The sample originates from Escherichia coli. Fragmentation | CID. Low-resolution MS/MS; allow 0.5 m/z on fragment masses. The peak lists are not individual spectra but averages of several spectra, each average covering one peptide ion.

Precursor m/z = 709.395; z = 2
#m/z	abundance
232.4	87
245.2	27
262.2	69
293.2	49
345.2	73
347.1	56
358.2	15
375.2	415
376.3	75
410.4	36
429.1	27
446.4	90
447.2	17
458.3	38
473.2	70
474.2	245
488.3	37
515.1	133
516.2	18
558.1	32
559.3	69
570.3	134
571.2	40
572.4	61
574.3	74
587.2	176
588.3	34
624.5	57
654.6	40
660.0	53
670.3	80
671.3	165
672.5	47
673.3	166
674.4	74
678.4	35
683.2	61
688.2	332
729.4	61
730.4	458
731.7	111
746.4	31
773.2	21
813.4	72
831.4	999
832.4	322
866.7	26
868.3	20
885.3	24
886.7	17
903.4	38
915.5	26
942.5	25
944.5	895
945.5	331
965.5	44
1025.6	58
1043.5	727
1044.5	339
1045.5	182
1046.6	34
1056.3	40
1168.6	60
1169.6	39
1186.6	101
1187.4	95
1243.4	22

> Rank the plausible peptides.
M[Oxidation]NIVITGGTGLIGR
Confidence: confident

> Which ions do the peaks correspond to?
  345.2 y3
  458.3 y4
  515.1 y5
  673.3 y7
  730.4 y8
  831.4 y9
  944.5 y10
  1043.5 y11
  262.2 b2
  375.2 b3
  474.2 b4
  587.2 b5
  688.2 b6
  903.4 b9
  1186.6 b12
  813.4 y9-H2O
  1025.6 y11-H2O
  245.2 b2-NH3
  358.2 b3-NH3
  570.3 b5-NH3
  670.3 b6-H2O
  671.3 b6-NH3
  885.3 b9-H2O
  942.5 b10-H2O
  1168.6 b12-H2O
  347.1 a3
  559.3 a5
  376.3 b3 iso1
  516.2 y5 iso1
  571.2 b5-NH3 iso1
  588.3 b5 iso1
  674.4 y7 iso1
  832.4 y9 iso1
  945.5 y10 iso1
  1044.5 y11 iso1
  1187.4 b12 iso1

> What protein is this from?
Epimerase family protein YfcH (yfcH, P77775), residues 1 to 14.